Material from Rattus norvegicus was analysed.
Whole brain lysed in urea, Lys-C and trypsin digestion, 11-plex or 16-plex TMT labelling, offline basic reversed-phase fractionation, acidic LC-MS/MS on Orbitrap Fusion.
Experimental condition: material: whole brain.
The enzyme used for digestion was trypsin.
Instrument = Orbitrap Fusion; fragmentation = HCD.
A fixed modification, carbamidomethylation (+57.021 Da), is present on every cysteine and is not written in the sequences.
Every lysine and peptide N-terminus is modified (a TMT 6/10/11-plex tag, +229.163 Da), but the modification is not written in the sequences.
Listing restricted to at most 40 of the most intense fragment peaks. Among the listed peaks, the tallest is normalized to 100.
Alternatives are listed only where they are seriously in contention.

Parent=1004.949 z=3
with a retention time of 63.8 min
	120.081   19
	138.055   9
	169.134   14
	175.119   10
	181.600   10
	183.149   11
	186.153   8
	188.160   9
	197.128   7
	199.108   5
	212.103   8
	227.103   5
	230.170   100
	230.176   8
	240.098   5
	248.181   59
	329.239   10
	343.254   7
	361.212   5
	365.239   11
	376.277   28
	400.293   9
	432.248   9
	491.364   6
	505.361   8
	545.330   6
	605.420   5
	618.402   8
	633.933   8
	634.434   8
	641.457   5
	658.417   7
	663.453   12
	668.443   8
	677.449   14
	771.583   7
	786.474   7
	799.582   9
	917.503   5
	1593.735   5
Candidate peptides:
#1 VLKPLLSGSIPVEQFVQTLEK (prob. 0.90)
Calculated monoisotopic mass: 3011.8243 Da | Explained intensity: 49% | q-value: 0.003 | Source protein: Integrator complex subunit 9 (Ints9, A0A8I6A9P4) | Taxon: Rattus norvegicus
Annotated peaks:
| m/z | ion |
|---|---|
| 120.08 | imm(F) |
| 230.17 | tag ion |
| 329.24 | b1+ |
| 376.28 | y1+ |
| 400.29 | b3++ |
| 505.36 | b5++ |
| 605.42 | b7++ |
| 618.40 | y3+ |
| 633.93 | b8++ |
| 634.43 | b8++ M+1 |
| 668.44 | b9-H2O++ |
| 677.45 | b9++ |
| 771.58 | a3+ |
| 799.58 | b3+ |